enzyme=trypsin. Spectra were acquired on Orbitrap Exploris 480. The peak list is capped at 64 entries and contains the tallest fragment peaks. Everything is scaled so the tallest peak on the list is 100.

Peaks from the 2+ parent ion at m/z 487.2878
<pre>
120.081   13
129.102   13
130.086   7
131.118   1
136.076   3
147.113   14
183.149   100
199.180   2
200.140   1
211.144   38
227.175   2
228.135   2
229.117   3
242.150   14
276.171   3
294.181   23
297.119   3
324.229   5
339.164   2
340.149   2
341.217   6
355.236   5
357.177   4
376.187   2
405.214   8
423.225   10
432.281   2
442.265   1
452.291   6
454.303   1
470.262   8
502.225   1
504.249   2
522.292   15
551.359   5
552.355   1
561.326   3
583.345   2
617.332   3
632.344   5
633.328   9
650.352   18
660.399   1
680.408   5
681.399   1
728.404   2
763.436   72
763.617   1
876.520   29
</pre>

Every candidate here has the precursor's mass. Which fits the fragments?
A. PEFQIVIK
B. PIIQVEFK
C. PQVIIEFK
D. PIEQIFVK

Candidate B, PIIQVEFK. Counting the matched b and y ions gives 3 for A, 11 for B, 6 for C and 5 for D.

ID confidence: 99%
Annotation:
120.081 → imm(F)
129.102 → y1-H2O
130.086 → y1-NH3
147.113 → y1
183.149 → a2
199.180 → II-CO internal
200.140 → QV-CO internal
211.144 → b2
227.175 → II internal
228.135 → QV internal
229.117 → VE internal
242.150 → IQ internal
276.171 → y2-H2O
294.181 → y2
324.229 → b3
341.217 → IQV internal
355.236 → IIQ internal
357.177 → QVE internal
376.187 → VEF internal
405.214 → y3-H2O
423.225 → y3
452.291 → b4
454.303 → IIQV internal
470.262 → IQVE internal
504.249 → QVEF internal
522.292 → y4
551.359 → b5
632.344 → y5-H2O
633.328 → y5-NH3
650.352 → y5
763.436 → y6
876.520 → y7